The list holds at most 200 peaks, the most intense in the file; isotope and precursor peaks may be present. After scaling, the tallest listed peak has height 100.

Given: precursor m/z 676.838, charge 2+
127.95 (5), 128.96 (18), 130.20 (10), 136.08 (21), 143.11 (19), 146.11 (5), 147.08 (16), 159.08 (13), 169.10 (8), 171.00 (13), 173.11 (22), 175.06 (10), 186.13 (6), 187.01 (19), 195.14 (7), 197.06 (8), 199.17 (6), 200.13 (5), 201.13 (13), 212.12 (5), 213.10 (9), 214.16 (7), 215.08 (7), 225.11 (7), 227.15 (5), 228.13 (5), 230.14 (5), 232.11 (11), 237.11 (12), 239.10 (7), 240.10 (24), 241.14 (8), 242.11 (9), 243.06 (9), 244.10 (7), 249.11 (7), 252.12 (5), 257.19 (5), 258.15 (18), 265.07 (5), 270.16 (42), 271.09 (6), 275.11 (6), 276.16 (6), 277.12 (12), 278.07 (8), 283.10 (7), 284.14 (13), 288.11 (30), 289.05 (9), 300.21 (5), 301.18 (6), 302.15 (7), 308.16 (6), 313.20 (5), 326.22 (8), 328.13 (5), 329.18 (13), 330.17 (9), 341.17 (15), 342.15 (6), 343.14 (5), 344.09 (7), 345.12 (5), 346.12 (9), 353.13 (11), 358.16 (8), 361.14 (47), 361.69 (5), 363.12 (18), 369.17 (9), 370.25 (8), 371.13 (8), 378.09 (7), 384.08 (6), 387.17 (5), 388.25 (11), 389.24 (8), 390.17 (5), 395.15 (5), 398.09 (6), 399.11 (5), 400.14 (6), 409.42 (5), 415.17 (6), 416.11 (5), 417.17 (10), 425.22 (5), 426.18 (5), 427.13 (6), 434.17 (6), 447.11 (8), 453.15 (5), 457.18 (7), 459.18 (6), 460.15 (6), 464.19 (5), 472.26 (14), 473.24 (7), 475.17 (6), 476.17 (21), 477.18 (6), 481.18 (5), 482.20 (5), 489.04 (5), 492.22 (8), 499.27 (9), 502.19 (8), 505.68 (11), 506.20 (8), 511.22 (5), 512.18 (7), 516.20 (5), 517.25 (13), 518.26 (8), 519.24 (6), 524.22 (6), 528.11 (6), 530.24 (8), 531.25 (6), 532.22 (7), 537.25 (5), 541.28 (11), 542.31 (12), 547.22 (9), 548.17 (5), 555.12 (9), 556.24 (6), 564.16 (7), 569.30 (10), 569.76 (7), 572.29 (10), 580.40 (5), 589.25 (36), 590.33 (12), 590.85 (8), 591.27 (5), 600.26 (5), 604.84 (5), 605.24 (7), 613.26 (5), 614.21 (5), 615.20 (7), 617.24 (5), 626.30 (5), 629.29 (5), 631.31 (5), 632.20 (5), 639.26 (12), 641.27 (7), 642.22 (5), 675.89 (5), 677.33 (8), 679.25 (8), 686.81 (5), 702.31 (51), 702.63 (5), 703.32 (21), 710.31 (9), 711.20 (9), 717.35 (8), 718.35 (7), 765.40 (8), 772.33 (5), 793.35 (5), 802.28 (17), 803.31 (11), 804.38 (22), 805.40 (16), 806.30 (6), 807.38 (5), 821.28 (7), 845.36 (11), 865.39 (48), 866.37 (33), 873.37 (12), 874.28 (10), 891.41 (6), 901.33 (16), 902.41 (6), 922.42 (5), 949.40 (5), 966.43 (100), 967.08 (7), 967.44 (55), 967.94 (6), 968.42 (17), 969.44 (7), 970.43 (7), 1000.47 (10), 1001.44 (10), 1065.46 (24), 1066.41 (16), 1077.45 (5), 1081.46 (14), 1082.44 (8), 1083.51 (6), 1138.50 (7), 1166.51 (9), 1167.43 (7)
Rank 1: GETVTYLIDEGR (99%)
PTMs: none | Calculated mass: 1351.6620 Da | Bond coverage: 10 of 11 | Taxon: Trichodesmium erythraeum | Order not fixed by the main ion series: G1-E2
Peaks accounted for: 136.08 Imm-Y, 159.08 a2, 169.10 b2-18, 175.06 y1, 187.01 b2, 215.08 y2-17, 232.11 y2, 270.16 b3-18, 288.11 b3, 344.09 y3-17, 361.14 y3, 369.17 b4-18, 387.17 b4, 459.18 y4-17, 476.17 y4, 477.18 y4 13C, 589.25 y5, 590.33 y5 13C, 702.31 y6, 865.39 y7, 866.37 y7 13C, 949.40 y8-17, 966.43 y8, 1065.46 y9, 1066.41 y9 13C, 1166.51 y10, 1167.43 y10 13C

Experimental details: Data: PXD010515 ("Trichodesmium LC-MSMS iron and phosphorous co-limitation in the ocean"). organism=Trichodesmium erythraeum IMS101. Conditions of this sample: strain: IMS101. The proteins underwent trypsin digestion. The mass spectrometer was Orbitrap Fusion. Expect fragment mass errors of up to 0.5 m/z.